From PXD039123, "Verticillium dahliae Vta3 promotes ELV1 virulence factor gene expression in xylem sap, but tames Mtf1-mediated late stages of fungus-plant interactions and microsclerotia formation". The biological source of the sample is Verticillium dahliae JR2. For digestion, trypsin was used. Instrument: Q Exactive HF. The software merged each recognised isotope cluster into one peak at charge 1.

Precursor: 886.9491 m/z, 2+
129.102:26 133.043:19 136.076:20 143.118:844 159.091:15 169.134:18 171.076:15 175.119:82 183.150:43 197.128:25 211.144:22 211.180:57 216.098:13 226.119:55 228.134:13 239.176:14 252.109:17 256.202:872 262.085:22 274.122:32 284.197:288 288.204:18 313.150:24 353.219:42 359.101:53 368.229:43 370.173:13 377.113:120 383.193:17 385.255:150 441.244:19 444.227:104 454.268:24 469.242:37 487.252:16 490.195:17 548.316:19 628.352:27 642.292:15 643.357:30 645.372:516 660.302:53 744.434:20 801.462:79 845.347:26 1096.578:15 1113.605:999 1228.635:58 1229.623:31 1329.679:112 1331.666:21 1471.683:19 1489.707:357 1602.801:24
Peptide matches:
1) [Carbamidomethyl]-IIC[Carbamidomethyl]TDPQSGVPYPLR (prob. 80%)
Observed mass: 1771.884 Da
Fragment matches:
129.102 26 ?
133.043 19 C(cam) immonium
136.076 20 Y immonium
143.118 844 a1+
159.091 15 ?
169.134 18 internal-VP-CO
171.076 15 ?
175.119 82 y1+
183.150 43 internal-PL-CO
197.128 25 internal-VP
211.144 22 internal-PL
211.180 57 ?
216.098 13 internal-QS
226.119 55 internal-PQ
228.134 13 ?
239.176 14 ?
252.109 17 ?
256.202 872 a2+
262.085 22 internal-C[Carbamidomethyl]T
274.122 32 internal-IC[Carbamidomethyl]
284.197 288 b2+
288.204 18 y2+
313.150 24 internal-PQS
353.219 42 ?
359.101 53 internal-C[Carbamidomethyl]TD-H2O
368.229 43 y3-NH3+
370.173 13 internal-PQSG
377.113 120 internal-C[Carbamidomethyl]TD
383.193 17 ?
385.255 150 y3+
441.244 19 ?
444.227 104 b3+
454.268 24 ?
469.242 37 internal-PQSGV
487.252 16 ?
490.195 17 internal-IC[Carbamidomethyl]TD
548.316 19 y4+
628.352 27 y5-NH3+
642.292 15 b5-H2O+
643.357 30 ?
645.372 516 y5+
660.302 53 b5+
744.434 20 y6+
801.462 79 y7+
845.347 26 ?
1096.578 15 y10-NH3+
1113.605 999 y10+
1228.635 58 y11+
1229.623 31 ?
1329.679 112 y12+
1331.666 21 ?
1471.683 19 ?
1489.707 357 y13+
1602.801 24 y14+